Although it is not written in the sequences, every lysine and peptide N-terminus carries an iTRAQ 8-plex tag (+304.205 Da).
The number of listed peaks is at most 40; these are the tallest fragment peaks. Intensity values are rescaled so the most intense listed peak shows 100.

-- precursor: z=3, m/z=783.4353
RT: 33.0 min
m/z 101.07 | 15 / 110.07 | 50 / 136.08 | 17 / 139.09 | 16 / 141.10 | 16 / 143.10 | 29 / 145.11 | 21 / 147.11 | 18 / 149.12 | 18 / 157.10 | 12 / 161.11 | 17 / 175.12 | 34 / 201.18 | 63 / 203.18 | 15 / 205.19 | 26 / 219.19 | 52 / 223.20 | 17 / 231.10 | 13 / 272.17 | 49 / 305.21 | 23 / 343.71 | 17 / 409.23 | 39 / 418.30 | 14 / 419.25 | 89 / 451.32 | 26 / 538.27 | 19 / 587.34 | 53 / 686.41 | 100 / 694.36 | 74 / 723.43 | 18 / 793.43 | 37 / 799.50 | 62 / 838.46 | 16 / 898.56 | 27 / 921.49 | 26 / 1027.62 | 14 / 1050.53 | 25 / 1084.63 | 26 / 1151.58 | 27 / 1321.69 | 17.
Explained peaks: y1 175.12, y2 272.17, y3 409.23, y4 538.27, y6 694.36, y7 793.43, y8 921.49, y9 1050.53, y10 1151.58, y12 1321.69, b1 419.25, b3 587.34, b4 686.41, b5 799.50, b6 898.56, b8 1084.63, internal VG 157.10, internal TE 231.10, imm(Q) 101.07, imm(H) 110.07
Peptide candidates:
- NPAVLVEGLTEQVGVEHPR (prob. 0.99)
Mods: only the fixed ones; Calculated mass: 2347.2803 Da; Mass error: +1.6 ppm; Observed mass: 2347.284 Da; Order not shown by the fragments: P2-A3, G14-V15

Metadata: The sample derives from Acanthochromis polyacanthus. Sample conditions: material: whole brain; time: juvenile, 5 weeks old; extract: protein, tryptic peptides, SCX fractionated; mixed channels: control and elevated CO2 (short-term, long-term, inter-generational) for sensitive and tolerant parental phenotypes. Peptides were generated by digestion with trypsin. For these measurements the instrument was Q Exactive HF.